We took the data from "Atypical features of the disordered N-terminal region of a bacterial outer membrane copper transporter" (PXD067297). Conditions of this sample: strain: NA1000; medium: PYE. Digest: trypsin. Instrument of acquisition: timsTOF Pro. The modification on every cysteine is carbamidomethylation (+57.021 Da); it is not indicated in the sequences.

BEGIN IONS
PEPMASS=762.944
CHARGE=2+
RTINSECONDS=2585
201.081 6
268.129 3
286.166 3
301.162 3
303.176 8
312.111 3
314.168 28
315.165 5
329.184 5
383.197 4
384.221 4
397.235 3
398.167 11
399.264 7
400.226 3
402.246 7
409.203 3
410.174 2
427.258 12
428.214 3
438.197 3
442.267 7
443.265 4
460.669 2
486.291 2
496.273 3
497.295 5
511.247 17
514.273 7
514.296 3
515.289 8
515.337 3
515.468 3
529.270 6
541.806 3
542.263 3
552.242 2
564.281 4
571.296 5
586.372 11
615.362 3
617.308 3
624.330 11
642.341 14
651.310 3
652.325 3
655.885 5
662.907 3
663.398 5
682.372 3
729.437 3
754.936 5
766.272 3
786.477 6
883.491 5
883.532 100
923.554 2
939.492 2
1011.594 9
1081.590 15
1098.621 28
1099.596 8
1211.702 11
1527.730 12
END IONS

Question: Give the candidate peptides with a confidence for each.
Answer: AELLSQPSLAIVGAR
Match probability: 99%
Close rivals: none

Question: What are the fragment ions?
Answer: 303.176 y3; 314.168 b3; 329.184 int LSQ; 402.246 y4; 427.258 b4; 442.267 y9^2; 486.291 a5; 496.273 b5-H2O; 497.295 y10-H2O^2; 514.296 b5; 515.337 y5; 586.372 y6; 624.330 b6-H2O; 642.341 b6; 662.907 y13^2; 786.477 y8; 883.532 y9; 1011.594 y10; 1081.590 y11-NH3; 1098.621 y11; 1211.702 y12